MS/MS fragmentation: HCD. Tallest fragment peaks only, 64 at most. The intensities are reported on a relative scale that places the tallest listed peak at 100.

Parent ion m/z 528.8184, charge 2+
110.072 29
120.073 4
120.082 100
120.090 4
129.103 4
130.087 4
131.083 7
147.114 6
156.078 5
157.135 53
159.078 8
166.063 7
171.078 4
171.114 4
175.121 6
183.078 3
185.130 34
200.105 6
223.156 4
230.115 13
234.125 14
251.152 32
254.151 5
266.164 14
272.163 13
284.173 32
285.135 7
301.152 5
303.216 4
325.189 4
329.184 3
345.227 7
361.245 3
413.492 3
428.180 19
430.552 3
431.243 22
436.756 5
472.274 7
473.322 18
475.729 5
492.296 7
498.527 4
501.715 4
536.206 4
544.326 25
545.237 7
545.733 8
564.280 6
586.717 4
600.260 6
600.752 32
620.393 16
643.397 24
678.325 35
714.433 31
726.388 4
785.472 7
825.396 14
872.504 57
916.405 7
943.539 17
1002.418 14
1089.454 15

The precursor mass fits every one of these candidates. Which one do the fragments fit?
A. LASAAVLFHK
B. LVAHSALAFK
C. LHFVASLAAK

The answer is A, LASAAVLFHK.

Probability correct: 99%
Peak assignments: immonium H at 110.07; immonium F at 120.08; y_1-H2O at 129.10; y_1-NH3 at 130.09; int. AS-CO at 131.08; y_1 at 147.11; a_2 at 157.14; int. AS at 159.08; int. AV at 171.11; b_2 at 185.13; int. ASA at 230.12; b_3-H2O at 254.15; y_2-H2O at 266.16; b_3 at 272.16; y_2 at 284.17; int. FH at 285.14; int. ASAA at 301.15; b_4-H2O at 325.19; int. SAAV at 329.18; y_3 at 431.24; y_8 2+ at 436.76; y_9 2+ at 472.27; y_4 at 544.33; y_5 at 643.40; y_6 at 714.43; y_7 at 785.47; y_8 at 872.50; y_9 at 943.54